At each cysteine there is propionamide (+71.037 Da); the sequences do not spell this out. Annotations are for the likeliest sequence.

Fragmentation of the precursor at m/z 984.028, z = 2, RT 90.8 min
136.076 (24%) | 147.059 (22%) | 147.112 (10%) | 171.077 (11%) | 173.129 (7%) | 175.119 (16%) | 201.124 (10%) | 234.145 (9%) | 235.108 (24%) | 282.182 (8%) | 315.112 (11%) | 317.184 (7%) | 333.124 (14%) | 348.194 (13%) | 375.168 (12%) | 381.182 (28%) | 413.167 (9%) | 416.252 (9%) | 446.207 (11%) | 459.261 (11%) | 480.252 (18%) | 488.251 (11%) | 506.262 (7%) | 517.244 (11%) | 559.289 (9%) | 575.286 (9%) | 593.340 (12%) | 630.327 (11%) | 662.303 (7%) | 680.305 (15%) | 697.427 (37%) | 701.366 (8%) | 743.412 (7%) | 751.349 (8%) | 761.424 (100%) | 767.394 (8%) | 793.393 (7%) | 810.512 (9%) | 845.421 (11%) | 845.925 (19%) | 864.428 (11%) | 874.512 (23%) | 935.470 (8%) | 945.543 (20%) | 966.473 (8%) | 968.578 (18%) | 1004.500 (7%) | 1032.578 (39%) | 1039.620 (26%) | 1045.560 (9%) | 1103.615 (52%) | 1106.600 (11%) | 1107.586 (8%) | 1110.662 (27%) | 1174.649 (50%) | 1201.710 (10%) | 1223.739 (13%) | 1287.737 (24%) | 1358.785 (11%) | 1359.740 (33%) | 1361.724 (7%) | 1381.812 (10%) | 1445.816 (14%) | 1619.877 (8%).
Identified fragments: 147.112 y1+, 234.145 y2+, 381.182 y3+, 480.252 y4+, 593.340 y5+, 761.424 y7+, 874.512 y8+, 945.543 y9+, 1032.578 y10+, 1103.615 y11+, 1174.649 y12+, 1287.737 y13+, 1358.785 y14+, 1445.816 y15+, 1619.877 y16+, 235.108 b2+, 348.194 b3+, 680.305 b6+, 793.393 b7+, 864.428 b8+, 935.470 b9+, 317.184 y3-CH4SO+, 416.252 y4-CH4SO+, 697.427 y7-CH4SO+, 743.412 y7-H2O+, 810.512 y8-CH4SO+, 968.578 y10-CH4SO+, 1039.620 y11-CH4SO+, 1110.662 y12-CH4SO+, 1223.739 y13-CH4SO+, 1381.812 y15-CH4SO+, 662.303 b6-H2O+, 1004.500 b10-H2O+, 282.182 ALP internal, 315.112 CSA-H2O internal, 333.124 CSA internal, 375.168 ICS internal, 446.207 AICS internal, 136.076 imm Y
Interpretation: YAICSALAASALPALVM(ox)SK
Est. probability: 99%
Could also be: none found
Modified residues: oxidation on M17; Chemical formula: C87H147N21O26S2; Explained intensity: 73%; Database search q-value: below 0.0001; From protein: Large ribosomal subunit protein uL4 (RPL4, P36578); Protein positions: 122-140; Observed mass: 1966.041 Da; Residues whose order the peaks leave open: Y1-A2, P13-A14

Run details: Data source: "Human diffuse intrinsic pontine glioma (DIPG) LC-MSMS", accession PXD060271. The material is from Homo sapiens. Protein cleavage by trypsin. Spectra were acquired by HCD fragmentation; the instrument was Q Exactive HF.